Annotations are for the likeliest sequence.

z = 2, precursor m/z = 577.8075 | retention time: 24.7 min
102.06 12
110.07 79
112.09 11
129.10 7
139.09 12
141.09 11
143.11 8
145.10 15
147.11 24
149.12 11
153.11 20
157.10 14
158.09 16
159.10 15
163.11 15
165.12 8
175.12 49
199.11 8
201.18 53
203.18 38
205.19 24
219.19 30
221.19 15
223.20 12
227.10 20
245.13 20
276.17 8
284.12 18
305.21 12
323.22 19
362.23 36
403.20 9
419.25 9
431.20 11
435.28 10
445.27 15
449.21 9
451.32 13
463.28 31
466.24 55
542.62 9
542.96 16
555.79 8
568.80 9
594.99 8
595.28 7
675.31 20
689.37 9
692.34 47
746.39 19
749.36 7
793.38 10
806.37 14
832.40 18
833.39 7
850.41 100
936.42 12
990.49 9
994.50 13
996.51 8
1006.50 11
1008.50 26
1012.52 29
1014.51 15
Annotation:
m/z 175.12: y1
m/z 466.24: y4
m/z 595.28: y5
m/z 692.34: y6
m/z 793.38: y7
m/z 362.23: b1
m/z 463.28: b2
m/z 689.37: b4
m/z 746.39: b5
m/z 158.09: y1-NH3
m/z 245.13: y2-NH3
m/z 449.21: y4-NH3
m/z 675.31: y6-NH3
m/z 445.27: b2-H2O
m/z 435.28: a2
m/z 568.80: precursor-H2O²⁺
m/z 284.12: internal-PEG
m/z 102.06: E immonium
m/z 112.09: R-NH3 immonium
Match: (itraq8)-GTPEGFSR
Probability: 0.99
Theoretical neutral mass: 1153.6034 Da | Precursor mass error: -2.6 ppm | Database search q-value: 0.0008 | Precursor neutral mass: 1153.600 Da | Residues the ladder does not order: F6-S7

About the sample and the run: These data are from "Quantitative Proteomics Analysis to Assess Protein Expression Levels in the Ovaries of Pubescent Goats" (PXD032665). The sample under study is from Capra hircus. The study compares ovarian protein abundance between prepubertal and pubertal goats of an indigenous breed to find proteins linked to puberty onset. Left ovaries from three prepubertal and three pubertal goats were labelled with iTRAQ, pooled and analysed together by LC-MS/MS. Sample details: strain: Anhui white goat; material: ovary; itraq mix: prepubertal and pubertal ovaries. Enzyme: trypsin. Run on Q Exactive HF.